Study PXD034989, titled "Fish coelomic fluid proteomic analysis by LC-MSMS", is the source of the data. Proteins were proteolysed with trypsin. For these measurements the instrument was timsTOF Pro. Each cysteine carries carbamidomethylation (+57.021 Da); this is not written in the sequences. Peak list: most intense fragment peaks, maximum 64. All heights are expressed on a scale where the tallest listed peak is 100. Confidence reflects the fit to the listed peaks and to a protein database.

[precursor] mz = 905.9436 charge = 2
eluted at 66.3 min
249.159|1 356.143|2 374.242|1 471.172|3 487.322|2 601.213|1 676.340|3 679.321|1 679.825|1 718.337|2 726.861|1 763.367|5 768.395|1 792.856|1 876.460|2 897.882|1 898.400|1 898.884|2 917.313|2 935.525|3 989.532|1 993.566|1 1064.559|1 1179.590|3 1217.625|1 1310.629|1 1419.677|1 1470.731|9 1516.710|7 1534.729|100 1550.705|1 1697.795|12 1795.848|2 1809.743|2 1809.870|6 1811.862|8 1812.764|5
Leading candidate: LYPEEDESM[+15.9949]TILNIK [99%]
Modified residues: oxidation on M9
Calculated mass: 1809.8706 Da
Share of listed intensity explained: 74%
Cleavages seen: 7 of 14
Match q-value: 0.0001
Explained peaks:
374.242 → y3
487.322 → y4
935.525 → y8
1064.559 → y9
1179.590 → y10
1534.729 → y13
1697.795 → y14
1419.677 → y12-H2O
1470.731 → y13-CH4SO
1516.710 → y13-H2O
249.159 → a2
356.143 → internal-PEE
471.172 → internal-PEED